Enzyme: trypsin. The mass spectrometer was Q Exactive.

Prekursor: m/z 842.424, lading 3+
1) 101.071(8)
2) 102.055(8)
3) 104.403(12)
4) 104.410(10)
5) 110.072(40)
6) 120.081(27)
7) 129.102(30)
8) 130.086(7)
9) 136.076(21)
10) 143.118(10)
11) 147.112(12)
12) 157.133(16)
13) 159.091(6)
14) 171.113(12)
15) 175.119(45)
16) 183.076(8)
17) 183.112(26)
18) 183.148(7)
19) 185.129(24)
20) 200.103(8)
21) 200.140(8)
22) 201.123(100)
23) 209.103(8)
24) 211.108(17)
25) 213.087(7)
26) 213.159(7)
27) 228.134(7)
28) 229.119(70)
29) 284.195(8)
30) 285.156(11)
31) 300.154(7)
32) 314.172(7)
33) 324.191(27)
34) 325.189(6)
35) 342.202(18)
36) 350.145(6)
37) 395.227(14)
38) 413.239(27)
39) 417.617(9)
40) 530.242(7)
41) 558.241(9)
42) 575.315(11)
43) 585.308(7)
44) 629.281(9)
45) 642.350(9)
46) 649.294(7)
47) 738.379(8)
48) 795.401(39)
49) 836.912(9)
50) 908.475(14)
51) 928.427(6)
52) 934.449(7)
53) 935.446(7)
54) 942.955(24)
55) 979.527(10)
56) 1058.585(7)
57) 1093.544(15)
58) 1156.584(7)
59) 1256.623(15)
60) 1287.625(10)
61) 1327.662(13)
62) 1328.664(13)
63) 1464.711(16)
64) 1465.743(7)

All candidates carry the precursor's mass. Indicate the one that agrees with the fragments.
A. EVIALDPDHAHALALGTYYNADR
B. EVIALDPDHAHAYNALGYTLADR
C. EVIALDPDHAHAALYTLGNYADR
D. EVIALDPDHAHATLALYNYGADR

Option B: EVIALDPDHAHAYNALGYTLADR. The counts of b and y ions that match are 9 for A, 14 for B, 9 for C and 9 for D.

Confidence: good, 90%
Fragment assignments: 175.119 [y1] | 575.315 [y5] | 738.379 [y6] | 795.401 [y7] | 908.475 [y8] | 979.527 [y9] | 1256.623 [y11] | 1327.662 [y12] | 1464.711 [y13] | 836.912 [y15 2+] | 942.955 [y17 2+] | 229.119 [b2] | 342.202 [b3] | 413.239 [b4] | 934.449 [y17-NH3 2+] | 211.108 [b2-H2O] | 324.191 [b3-H2O] | 395.227 [b4-H2O] | 102.055 [a1] | 201.123 [a2] | 143.118 [internal LG-CO] | 157.133 [internal IA-CO] | 171.113 [internal LG] | 185.129 [internal IA] | 209.103 [internal HA] | 213.087 [internal DP] | 213.159 [internal VI] | 284.195 [internal VIA] | 300.154 [internal ALD] | 350.145 [internal PDH] | 558.241 [internal PDHAH] | 629.281 [internal PDHAHA] | 110.072 [immonium H] | 136.076 [immonium Y] | 1328.664 [y12 M+1]